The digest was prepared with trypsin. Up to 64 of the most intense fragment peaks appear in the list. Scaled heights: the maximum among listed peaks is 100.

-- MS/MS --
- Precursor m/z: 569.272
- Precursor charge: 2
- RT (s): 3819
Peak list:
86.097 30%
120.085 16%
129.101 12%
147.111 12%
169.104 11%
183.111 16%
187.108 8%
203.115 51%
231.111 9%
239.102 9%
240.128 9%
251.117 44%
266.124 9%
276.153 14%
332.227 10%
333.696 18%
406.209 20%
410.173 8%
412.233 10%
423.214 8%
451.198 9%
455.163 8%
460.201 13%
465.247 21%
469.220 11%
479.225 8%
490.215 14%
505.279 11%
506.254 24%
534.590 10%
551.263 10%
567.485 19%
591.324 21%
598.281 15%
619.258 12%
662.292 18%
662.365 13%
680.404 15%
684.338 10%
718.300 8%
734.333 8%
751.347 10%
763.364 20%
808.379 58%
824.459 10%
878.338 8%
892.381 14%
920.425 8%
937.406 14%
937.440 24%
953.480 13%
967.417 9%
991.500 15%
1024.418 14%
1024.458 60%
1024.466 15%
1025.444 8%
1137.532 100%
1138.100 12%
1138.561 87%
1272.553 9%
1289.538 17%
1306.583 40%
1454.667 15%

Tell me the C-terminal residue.
K, that is, lysine.

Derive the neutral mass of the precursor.
M = (m/z − 1.00728) × 2 = 1136.529 Da.

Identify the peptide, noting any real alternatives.
  ISEGC[Carbamidomethyl]K[Carbamidomethyl]C[Carbamidomethyl]VK	0.90

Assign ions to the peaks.
imm. L/I = 86.097, y1-H2O = 129.101, y1 = 147.111, b2-H2O = 183.111, y3 = 406.209, y7 2+ = 469.220, y4 = 591.324, y5-NH3 = 734.333, y5 = 751.347, y6 = 808.379, b7 = 892.381, y7 = 937.440, y8 = 1024.458, precursor = 1137.532

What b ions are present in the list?
b7.